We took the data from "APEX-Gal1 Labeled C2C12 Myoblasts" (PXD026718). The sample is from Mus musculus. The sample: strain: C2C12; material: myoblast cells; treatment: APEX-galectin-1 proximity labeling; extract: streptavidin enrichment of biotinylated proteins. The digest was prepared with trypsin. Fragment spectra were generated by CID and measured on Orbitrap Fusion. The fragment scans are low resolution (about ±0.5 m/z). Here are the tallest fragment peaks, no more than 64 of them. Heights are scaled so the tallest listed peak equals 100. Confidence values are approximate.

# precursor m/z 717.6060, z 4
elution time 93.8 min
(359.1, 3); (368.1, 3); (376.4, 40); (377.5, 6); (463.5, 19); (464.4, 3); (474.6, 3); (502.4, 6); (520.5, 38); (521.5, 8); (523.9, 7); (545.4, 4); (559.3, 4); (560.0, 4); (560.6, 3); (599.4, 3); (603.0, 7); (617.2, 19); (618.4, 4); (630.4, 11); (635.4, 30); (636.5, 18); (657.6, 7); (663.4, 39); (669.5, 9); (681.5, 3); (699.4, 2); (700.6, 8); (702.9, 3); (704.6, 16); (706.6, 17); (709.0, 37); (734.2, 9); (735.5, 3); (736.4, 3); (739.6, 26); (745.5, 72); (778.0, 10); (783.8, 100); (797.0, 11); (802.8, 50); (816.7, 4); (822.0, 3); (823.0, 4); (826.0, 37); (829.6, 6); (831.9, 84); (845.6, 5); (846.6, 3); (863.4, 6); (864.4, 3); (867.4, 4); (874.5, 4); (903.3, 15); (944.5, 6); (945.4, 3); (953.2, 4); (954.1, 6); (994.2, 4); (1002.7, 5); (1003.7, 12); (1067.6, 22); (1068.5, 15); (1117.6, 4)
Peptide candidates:
1) LHDEDHTVVASNNGPAFTVEVDGSK[TMT6plex] | 0.99
Modifications: a TMT 6/10/11-plex tag on K25 | Formula: C120[13C]4H192N33[15N]O44 | Theoretical neutral mass: 2866.3936 Da | Precursor error: +0.4 ppm | Explained intensity: 47% | Bond coverage: 10 of 24 | Protein's organism: Mus musculus
Peak annotations:
y(1)+	376.4
y(2)+	463.5
y(3)+	520.5
y(4)+	635.4
b(10)+	1117.6
b(14)++	745.5
b(16)++	829.6
b(17)++	903.3
b(19)+++	669.5
b(20)++	1067.6
b(22)+++	783.8
b(23)+++	802.8
y(3)-H2O+	502.4
y(6)-H2O+	845.6
y(1)+ 13C	377.5
y(2)+ 13C	464.4
y(3)+ 13C	521.5